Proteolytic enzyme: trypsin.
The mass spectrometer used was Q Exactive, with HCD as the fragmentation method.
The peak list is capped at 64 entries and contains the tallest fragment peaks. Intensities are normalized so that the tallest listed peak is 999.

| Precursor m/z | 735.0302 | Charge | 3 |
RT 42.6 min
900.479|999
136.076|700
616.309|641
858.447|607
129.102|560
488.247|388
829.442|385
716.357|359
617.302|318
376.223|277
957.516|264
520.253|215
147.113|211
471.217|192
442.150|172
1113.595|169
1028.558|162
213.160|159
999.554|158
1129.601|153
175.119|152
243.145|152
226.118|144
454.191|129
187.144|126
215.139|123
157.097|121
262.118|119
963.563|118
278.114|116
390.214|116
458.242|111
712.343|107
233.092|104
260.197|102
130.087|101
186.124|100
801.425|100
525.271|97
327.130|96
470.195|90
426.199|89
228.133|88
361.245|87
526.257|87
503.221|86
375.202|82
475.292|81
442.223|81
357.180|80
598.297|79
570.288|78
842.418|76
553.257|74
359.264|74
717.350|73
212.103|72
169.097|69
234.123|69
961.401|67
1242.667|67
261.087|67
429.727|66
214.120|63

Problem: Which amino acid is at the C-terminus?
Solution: K (lysine).

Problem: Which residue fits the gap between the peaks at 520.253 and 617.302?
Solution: The spacing comes out at 97.049. That corresponds to proline (P), residue mass 97.053.

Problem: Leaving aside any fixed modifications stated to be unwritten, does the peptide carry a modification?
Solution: Nope.

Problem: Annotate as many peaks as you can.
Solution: y1-H2O at 129.102, y1-NH3 at 130.087, imm Y at 136.076, y1 at 147.113, int VGG at 214.120, int AVG at 228.133, int GGK at 243.145, b2-NH3 at 261.087, b2 at 278.114, int PND at 327.130, y3 at 390.214, y8^2 at 429.727, b4-NH3 at 503.221, b4 at 520.253, y5-H2O at 598.297, y5 at 616.309, b5 at 617.302, y7 at 801.425, y16^2 at 842.418, y8 at 858.447, y9 at 957.516, b8 at 961.401, y10 at 1028.558, y11 at 1129.601

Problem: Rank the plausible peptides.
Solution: YNKNPNDDLTAVGGKPEGWK, probability 99%

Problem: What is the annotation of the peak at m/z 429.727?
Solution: The ion y8^2 gives the peak at m/z 429.727; it corresponds to the last 8 residues (GGKPEGWK), charge 2+.

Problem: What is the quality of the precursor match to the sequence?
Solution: The calculated m/z comes out at 735.0308, for an error of -0.8 ppm.